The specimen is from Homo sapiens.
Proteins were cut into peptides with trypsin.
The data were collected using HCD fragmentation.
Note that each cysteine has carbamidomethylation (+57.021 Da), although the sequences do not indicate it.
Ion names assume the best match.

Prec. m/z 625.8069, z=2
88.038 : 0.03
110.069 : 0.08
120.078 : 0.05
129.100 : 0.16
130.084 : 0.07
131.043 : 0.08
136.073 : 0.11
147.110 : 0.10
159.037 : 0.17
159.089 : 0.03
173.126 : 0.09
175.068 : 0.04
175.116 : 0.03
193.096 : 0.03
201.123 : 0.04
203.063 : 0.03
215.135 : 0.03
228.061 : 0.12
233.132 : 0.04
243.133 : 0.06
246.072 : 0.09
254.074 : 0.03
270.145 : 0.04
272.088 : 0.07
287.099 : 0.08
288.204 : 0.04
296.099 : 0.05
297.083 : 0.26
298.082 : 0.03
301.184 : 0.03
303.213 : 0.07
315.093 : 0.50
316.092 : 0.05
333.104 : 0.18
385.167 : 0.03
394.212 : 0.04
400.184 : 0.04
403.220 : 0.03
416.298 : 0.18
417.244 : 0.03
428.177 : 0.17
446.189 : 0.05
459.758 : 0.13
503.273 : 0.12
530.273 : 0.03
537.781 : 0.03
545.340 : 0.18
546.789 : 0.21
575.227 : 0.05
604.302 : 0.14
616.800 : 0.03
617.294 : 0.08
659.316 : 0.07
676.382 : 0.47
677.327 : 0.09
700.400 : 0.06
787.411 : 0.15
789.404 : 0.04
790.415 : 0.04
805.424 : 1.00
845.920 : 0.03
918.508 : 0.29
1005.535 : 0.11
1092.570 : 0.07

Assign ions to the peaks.
147.110 (y1), 303.213 (y2), 416.298 (y3), 545.340 (y4), 676.382 (y5), 805.424 (y6), 918.508 (y7), 459.758 (y7++), 1005.535 (y8), 503.273 (y8++), 1092.570 (y9), 546.789 (y9++), 159.037 (b1), 246.072 (b2), 333.104 (b3), 446.189 (b4), 575.227 (b5), 130.084 (y1-NH3), 787.411 (y6-H2O), 394.212 (y6-H2O++), 537.781 (y9-H2O++), 228.061 (b2-H2O), 315.093 (b3-H2O), 428.177 (b4-H2O), 131.043 (a1), 616.800 (p-H2O++), 617.294 (p-NH3++), 201.123 (int. SI), 243.133 (int. IE), 530.273 (int. MELR), 88.038 (imm D)

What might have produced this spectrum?
[+43.0058]-DSSIEMELRK, high

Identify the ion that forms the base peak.
At m/z 805.424: y6, corresponding to the last 6 residues (EMELRK), charge 1+.